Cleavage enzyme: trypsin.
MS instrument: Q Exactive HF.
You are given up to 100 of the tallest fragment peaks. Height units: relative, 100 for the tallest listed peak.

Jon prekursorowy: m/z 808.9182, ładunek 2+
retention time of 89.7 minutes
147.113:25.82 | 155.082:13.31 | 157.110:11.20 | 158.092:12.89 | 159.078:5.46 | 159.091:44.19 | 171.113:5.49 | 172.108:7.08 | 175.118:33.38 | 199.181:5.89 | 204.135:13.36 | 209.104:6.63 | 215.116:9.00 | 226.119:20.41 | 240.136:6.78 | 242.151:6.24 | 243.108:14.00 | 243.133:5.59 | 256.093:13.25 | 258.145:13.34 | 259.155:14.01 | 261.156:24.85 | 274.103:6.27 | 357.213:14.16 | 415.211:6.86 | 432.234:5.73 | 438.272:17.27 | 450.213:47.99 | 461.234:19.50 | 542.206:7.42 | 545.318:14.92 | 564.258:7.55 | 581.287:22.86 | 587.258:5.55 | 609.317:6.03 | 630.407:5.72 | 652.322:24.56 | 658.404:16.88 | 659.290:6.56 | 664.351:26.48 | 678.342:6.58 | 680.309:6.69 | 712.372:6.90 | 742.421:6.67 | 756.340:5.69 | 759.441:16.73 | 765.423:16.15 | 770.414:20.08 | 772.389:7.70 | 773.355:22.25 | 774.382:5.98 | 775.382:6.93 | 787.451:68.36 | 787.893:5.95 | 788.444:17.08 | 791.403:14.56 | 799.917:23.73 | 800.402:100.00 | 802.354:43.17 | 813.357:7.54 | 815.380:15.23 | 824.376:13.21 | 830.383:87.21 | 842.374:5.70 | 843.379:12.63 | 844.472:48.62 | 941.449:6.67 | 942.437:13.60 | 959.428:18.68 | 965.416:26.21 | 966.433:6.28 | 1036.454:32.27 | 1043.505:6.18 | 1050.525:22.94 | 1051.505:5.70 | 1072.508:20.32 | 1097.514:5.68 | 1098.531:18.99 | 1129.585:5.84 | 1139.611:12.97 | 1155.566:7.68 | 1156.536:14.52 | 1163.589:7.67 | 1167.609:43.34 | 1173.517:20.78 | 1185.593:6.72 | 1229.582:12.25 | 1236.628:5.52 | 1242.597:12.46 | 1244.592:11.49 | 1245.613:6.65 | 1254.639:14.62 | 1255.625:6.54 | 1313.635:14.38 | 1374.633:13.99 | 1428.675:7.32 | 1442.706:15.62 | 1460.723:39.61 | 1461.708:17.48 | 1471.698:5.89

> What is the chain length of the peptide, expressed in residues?
14 residues long.

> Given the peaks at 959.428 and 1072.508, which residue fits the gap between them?
That is a gap of 113.080, so it matches leucine or isoleucine (L/I) (residue mass 113.084).

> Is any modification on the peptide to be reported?
Negative.

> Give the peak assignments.
* 175.118 = y1+
* 450.213 = y4+
* 773.355 = y7+
* 830.383 = y8+
* 959.428 = y9+
* 1072.508 = y10+
* 1185.593 = y11+
* 1313.635 = y12+
* 1460.723 = y13+
* 432.234 = b3+
* 545.318 = b4+
* 658.404 = b5+
* 787.451 = b6+
* 844.472 = b7+
* 1167.609 = b10+
* 1254.639 = b11+
* 1442.706 = b13+
* 157.110 = y1-H2O+
* 158.092 = y1-NH3+
* 215.116 = y2-NH3+
* 659.290 = y6-NH3+
* 756.340 = y7-NH3+
* 813.357 = y8-NH3+
* 415.211 = b3-NH3+
* 770.414 = b6-NH3+
* 1236.628 = b11-H2O+
* 630.407 = a5+
* 799.917 = p-H2O++
* 800.402 = p-NH3++
* 155.082 = GP internal
* 242.151 = QL internal
* 243.133 = LE internal

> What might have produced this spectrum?
RFQLLEGPPESMGR
Reliability: 99%

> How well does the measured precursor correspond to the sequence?
Theory gives m/z 808.9143; the error is then +4.8 ppm.

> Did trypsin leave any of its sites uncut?
missed=1; after R1.